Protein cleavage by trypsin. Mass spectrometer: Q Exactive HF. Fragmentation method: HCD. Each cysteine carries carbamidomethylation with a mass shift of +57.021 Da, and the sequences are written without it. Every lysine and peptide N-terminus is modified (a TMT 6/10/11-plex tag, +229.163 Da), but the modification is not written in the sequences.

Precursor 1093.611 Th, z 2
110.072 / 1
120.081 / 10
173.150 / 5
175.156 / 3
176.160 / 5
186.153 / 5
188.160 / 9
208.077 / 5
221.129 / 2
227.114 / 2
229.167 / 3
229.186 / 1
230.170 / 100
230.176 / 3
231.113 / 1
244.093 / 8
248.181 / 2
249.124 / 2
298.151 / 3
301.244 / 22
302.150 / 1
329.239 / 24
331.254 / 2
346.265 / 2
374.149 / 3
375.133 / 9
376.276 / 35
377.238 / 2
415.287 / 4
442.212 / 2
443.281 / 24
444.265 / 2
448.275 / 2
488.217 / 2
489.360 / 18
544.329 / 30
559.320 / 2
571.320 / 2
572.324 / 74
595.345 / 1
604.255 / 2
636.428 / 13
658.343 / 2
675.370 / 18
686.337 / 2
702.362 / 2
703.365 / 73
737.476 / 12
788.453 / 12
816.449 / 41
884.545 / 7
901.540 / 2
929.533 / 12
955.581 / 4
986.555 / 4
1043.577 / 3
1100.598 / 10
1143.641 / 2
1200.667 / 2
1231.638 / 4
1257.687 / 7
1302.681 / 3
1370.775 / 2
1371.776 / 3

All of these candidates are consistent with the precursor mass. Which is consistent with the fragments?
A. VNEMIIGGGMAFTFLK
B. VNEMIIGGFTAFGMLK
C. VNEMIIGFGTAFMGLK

A (VNEMIIGGGMAFTFLK).

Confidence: 0.99
Ion assignments: 230.170 is intact tag | 572.324 is b3 | 703.365 is b4 | 816.449 is b5 | 376.276 is y1 | 544.329 is a3 | 443.281 is b2 | 329.239 is b1 | 301.244 is a1 | 675.370 is a4 | 489.360 is y2 | 636.428 is y3 | 737.476 is y4 | 929.533 is b6 | 788.453 is a5 | 1100.598 is b9 | 120.081 is Imm-F | 375.133 is internal NEM | 244.093 is internal NE | 884.545 is y5 | 1257.687 is y10 | 955.581 is y6 | 415.287 is a2 | 1231.638 is b10 | 986.555 is b7 | 1371.776 is y11 iso1 | 1302.681 is b11 | 1043.577 is b8 | 1370.775 is y11 | 686.337 is b4-17 | 901.540 is a6 | 249.124 is internal FT | 488.217 is internal NEMI | 1143.641 is y8 | 1200.667 is y9 | 221.129 is internal FT-28 | 231.113 is internal FT-18